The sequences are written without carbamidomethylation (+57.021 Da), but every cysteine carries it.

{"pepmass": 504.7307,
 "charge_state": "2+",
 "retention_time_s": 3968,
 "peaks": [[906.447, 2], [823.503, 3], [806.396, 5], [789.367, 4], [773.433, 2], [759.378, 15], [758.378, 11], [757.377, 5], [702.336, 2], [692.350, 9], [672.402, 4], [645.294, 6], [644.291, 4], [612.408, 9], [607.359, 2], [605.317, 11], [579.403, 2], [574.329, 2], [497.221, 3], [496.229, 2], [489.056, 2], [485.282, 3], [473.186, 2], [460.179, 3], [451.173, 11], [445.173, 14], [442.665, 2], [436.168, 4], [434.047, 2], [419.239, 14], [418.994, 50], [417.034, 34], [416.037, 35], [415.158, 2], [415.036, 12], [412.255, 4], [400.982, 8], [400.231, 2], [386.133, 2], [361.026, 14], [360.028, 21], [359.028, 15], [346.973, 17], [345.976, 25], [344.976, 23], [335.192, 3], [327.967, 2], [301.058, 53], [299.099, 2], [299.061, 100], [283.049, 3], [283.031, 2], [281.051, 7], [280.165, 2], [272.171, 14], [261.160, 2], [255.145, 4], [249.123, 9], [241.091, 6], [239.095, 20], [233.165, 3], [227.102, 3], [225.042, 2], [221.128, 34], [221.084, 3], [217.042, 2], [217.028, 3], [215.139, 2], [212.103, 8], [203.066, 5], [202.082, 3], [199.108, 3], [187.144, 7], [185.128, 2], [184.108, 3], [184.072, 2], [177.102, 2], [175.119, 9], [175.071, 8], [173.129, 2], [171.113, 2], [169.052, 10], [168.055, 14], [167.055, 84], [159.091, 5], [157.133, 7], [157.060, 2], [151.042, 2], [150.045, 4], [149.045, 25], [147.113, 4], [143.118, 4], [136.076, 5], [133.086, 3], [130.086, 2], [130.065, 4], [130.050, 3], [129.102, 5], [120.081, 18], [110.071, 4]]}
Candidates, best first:
* DSNSWFPR	strong
PTMs: none | Molecular formula: C45H61N13O14 | Monoisotopic mass: 1007.4461 Da | Precursor mass error: +0.7 ppm | Explained intensity: 11% | Species: Phaffia rhodozyma
Labelled peaks: 175.119 y1 | 272.171 y2 | 419.239 y3 | 605.317 y4 | 692.350 y5 | 806.396 y6 | 203.066 b2 | 255.145 y2-NH3 | 789.367 y6-NH3 | 299.099 b3-H2O | 386.133 b4-H2O | 175.071 a2 | 120.081 Imm-F | 159.091 Imm-W

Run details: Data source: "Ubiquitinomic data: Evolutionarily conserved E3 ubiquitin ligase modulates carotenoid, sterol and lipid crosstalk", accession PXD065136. The sample was prepared from Phaffia rhodozyma. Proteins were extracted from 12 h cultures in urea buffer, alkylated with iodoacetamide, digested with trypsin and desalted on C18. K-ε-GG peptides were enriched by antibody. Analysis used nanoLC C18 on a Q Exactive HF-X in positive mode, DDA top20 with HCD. Recorded for this sample: strain: CBS 6938; genotype: wild type; material: cells; time: 12 h culture; extract: K-ε-GG ubiquitin remnant peptide enrichment. Digest: trypsin. Instrument: Q Exactive HF-X; fragmentation: HCD.